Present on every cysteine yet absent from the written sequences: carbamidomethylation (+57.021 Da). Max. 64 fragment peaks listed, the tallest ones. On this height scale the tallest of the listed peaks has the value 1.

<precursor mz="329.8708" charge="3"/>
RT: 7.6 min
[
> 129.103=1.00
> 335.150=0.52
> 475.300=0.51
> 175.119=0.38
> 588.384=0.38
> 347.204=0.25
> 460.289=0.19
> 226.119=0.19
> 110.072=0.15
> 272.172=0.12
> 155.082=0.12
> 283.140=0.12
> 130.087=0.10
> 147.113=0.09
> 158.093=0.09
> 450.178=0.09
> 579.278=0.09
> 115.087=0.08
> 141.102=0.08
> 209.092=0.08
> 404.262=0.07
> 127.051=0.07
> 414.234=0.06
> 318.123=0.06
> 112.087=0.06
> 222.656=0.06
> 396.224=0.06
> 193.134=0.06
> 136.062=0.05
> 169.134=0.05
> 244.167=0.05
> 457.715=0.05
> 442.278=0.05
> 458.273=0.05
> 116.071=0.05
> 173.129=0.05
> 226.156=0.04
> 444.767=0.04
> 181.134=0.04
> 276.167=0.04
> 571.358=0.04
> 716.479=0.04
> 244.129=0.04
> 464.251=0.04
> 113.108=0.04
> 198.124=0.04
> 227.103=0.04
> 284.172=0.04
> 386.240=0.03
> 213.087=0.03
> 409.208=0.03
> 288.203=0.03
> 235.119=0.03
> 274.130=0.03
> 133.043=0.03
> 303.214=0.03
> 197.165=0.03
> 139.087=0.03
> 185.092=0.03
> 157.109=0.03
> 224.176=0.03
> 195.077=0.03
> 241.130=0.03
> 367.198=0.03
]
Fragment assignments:
a2	129.103
y4	475.300
y5	588.384
y1-NH3	130.087
y1	147.113
y3	404.262
internal-GDKI	414.234
R-NH3 immonium	112.087
internal-IATR	442.278
y4-NH3	458.273
y8++	444.767
y5-NH3	571.358
y6	716.479
a3	244.129
y2	303.214
b2-H2O	139.087
Matches:
#1 VGDKIATRK (near certain)
Chemical formula: C42H78N14O13; Precursor mass error: +3.3 ppm; Intensity explained: 40%; Cleavages seen: 7 of 8; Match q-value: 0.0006; Precursor neutral mass: 986.591 Da; Order not shown by the fragments: G2-D3

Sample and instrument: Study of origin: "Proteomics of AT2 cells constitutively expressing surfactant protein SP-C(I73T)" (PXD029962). Source species: Mus musculus. The sample: strain: C57BL/6J; material: isolated lung alveolar type 2 cells; genotype: Sftpc I73T knock-in (I73T/CreERT). The proteins underwent trypsin digestion. Spectra from Q Exactive HF, fragmentation method HCD.